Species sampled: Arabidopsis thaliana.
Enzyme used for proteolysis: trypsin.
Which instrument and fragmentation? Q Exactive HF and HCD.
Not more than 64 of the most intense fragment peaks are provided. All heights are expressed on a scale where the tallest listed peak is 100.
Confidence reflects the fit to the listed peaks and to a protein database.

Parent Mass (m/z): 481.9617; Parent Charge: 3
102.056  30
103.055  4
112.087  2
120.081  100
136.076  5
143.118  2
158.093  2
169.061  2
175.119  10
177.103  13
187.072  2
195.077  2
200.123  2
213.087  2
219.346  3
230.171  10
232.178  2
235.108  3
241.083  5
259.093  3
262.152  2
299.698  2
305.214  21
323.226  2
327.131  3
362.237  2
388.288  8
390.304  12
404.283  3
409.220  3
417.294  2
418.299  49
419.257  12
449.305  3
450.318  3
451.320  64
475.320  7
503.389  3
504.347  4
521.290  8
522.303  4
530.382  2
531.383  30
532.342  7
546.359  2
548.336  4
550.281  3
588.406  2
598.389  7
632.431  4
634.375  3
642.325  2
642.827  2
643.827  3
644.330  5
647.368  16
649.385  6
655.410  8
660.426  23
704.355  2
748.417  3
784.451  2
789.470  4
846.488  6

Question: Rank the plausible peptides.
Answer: [TMTpro]-LIEEGFK[TMTpro]
Probability: 95%
Other possibilities: [TMTpro]-LLEEGFK[TMTpro] (5%)
I/L variants: identical fragment masses.

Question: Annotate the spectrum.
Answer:
  102.056 E immonium
  120.081 F immonium
  169.061 internal-EG-H2O
  187.072 internal-EG
  241.083 internal-EE-H2O
  259.093 internal-EE
  299.698 y2^2+
  305.214 whole tag
  390.304 a1
  418.299 b1
  451.320 y1
  503.389 a2
  531.383 b2
  598.389 y2
  632.431 a3
  655.410 y3
  660.426 b3
  784.451 y4
  789.470 b4
  846.488 b5

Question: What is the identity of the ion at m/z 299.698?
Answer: m/z 299.698, ion y2^2+, the last 2 residues (FK), charge 2+.

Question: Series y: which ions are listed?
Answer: y1, y2, y3 and y4.

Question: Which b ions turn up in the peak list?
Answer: b1, b2, b3, b4 and b5.

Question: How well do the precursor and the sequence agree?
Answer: Theoretical m/z 481.9616; mass error +0.2 ppm.